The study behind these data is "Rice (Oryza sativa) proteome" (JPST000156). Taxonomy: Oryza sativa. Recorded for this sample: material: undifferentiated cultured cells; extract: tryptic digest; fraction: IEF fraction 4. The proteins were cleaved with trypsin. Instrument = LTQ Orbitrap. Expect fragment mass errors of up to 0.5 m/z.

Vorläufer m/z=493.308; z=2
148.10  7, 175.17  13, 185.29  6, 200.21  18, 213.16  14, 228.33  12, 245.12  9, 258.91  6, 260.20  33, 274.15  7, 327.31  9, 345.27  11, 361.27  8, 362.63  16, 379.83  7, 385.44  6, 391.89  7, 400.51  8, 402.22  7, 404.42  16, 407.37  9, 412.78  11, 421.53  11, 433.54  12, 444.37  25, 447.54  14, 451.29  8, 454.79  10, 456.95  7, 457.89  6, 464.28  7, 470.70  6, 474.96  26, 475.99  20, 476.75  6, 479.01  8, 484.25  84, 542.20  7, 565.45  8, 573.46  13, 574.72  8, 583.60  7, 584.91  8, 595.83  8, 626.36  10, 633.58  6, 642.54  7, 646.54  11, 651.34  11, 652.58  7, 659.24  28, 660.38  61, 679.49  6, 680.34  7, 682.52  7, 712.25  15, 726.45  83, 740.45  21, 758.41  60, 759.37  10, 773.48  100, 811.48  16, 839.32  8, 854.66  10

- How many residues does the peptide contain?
  9 residues long.

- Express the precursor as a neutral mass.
  984.601 Da, found by subtracting 1.00728 from the m/z and multiplying the difference by 2.

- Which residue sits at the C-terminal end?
  The residue is arginine (R).

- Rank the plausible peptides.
  VLISEVAVR
Conf.: 0.99

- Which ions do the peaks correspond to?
  175.17 → y1
274.15 → y2
345.27 → y3
444.37 → y4
573.46 → y5
660.38 → y6
773.48 → y7
213.16 → b2
542.20 → b5
811.48 → b8
327.31 → y3-H2O
185.29 → a2
484.25 → precursor-H2O^2+

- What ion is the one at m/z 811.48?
  The signal at m/z 811.48 corresponds to b8, namely the first 8 residues (VLISEVAV), charge 1+.

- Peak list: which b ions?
  b2, b5 and b8.

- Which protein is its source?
  Outer envelope protein 80, chloroplastic (OEP80, Q6H7M7), residues 94 to 102 (shared; other genes: 1).

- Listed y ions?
  y1, y2, y3, y4, y5, y6 and y7.